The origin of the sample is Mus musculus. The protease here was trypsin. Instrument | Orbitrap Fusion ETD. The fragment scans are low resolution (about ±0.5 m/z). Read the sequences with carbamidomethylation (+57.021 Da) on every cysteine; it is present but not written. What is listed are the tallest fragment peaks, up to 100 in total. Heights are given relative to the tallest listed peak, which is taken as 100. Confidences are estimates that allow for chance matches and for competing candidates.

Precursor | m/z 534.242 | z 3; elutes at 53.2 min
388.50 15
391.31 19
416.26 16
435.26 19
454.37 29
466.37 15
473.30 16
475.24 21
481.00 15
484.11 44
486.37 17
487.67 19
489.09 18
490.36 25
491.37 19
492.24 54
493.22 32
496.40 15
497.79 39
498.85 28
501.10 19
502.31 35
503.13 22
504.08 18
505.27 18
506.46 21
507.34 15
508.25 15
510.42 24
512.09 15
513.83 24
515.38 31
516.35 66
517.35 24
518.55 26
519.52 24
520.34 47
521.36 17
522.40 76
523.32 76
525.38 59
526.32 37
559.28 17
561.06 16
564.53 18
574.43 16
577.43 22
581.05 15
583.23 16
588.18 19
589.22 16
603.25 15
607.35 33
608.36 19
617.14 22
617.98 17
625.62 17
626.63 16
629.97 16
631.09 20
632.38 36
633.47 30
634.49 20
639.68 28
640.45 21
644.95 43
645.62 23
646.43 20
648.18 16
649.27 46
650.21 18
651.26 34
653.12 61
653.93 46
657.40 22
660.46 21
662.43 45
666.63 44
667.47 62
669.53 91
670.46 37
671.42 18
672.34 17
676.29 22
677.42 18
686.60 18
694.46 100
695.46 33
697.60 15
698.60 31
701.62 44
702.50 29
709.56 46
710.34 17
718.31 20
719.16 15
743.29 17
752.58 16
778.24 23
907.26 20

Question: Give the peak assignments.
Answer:
m/z 391.31: b3
m/z 435.26: y3
m/z 454.37: b7^2
m/z 492.24: y4
m/z 497.79: b8^2
m/z 520.34: b4
m/z 521.36: b4+i
m/z 607.35: y5
m/z 649.27: b5
m/z 650.21: b5+i
m/z 657.40: b11^2
m/z 662.43: y11^2
m/z 694.46: y6
m/z 695.46: y6+i
m/z 778.24: b6
m/z 907.26: b7

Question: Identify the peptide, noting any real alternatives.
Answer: NYLEEEESDGFLR
ID confidence: confident, 99%

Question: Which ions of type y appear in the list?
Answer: y3, y4, y5, y6 and y11.